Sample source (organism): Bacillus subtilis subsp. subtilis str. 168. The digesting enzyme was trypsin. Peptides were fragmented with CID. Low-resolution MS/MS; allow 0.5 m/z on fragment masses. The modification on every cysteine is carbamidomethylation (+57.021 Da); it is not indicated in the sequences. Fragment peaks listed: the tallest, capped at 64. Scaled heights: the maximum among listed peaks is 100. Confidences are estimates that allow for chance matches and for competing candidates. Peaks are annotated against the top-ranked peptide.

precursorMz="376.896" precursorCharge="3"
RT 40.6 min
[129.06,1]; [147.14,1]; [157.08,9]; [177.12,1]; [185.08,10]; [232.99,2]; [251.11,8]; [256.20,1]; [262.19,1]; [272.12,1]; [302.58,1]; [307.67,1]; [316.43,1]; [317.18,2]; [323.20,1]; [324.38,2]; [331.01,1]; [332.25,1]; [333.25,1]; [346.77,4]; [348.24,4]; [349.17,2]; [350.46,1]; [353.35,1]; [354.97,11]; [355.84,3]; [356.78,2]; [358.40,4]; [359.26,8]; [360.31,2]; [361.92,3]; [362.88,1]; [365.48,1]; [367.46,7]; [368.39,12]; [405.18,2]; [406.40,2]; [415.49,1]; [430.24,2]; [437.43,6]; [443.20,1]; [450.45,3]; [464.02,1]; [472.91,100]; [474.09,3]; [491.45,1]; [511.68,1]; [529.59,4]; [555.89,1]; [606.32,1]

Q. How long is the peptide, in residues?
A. Its length is 10 residues.

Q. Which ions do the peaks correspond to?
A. 437.43 y7++, 472.91 y8++ +A, 529.59 y9++ +L, 185.08 b2 +AL, 157.08 a2

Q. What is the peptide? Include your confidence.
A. ALAIQSLREK
Reliability: fairly high
Lower-ranked matches: none

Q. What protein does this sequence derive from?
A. DNA polymerase I (polA, O34996), residues 455 to 464.

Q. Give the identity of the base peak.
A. At m/z 472.91 the ion is y8++, which denotes the last 8 residues (AIQSLREK), charge 2+.